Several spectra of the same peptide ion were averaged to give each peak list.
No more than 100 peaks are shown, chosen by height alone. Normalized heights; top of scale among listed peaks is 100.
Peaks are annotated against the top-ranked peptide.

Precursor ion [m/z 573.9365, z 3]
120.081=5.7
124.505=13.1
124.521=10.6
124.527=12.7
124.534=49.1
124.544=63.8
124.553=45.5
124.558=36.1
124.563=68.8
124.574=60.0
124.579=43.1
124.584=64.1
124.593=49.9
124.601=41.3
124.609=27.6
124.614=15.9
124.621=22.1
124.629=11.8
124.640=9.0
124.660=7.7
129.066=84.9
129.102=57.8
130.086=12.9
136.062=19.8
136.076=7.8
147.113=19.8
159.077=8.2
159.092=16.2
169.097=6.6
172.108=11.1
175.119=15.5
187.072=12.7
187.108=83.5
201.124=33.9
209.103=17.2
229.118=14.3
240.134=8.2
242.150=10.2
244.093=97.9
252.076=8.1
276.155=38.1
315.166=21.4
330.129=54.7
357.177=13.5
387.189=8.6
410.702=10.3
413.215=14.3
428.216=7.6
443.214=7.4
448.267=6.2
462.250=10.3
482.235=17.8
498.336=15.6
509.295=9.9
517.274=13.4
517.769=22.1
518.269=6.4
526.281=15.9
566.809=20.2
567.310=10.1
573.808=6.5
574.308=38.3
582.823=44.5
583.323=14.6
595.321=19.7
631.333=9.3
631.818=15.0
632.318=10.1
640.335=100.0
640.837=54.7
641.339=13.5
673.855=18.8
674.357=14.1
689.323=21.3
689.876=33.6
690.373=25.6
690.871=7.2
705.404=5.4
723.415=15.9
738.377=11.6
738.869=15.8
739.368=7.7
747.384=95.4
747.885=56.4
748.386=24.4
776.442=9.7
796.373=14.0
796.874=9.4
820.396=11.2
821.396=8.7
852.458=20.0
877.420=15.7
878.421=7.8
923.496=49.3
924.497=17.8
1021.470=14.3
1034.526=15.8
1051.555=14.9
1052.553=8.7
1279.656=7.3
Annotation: 276.155 y2 +KE, 413.215 y3 +H, 1021.470 y8, 689.323 y11++ +DLQ, 796.373 y13++ +DV, 129.066 b2 +GA, 244.093 b3 +D, 482.235 y4-H3PO4, 595.321 y5-H3PO4, 723.415 y6-H3PO4, 852.458 y7-H3PO4, 923.496 y8-H3PO4, 462.250 y8-H3PO4++, 1051.555 y9-H3PO4, 526.281 y9-H3PO4++, 582.823 y10-H3PO4++, 1279.656 y11-H3PO4, 640.335 y11-H3PO4++, 689.876 y12-H3PO4++, 747.384 y13-H3PO4++, 330.129 int(DVD), 357.177 int(DLQ), 428.216 int(DLQA), 443.214 int(DVDL), 583.323 y10-H3PO4++ M+1, 640.837 y11-H3PO4++ M+1, 641.339 y11-H3PO4++ M+2, 690.373 y12-H3PO4++ M+1, 690.871 y12-H3PO4++ M+2, 747.885 y13-H3PO4++ M+1, 748.386 y13-H3PO4++ M+2, 796.874 y13++ M+1, 924.497 y8-H3PO4 M+1, 1052.553 y9-H3PO4 M+1
Putative peptide: GADVDLQAEKLS[Phospho]HKE (99%)
Mods: phosphorylation on S12 | Chemical formula: C69H115N20O29P | Monoisotopic mass: 1718.7876 Da | Explained intensity: 43% | Order not fixed by the main ion series: G1-A2, D5-Q7, A8-S12, K14-E15

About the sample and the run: Organism of origin: Escherichia coli. These are HCD spectra.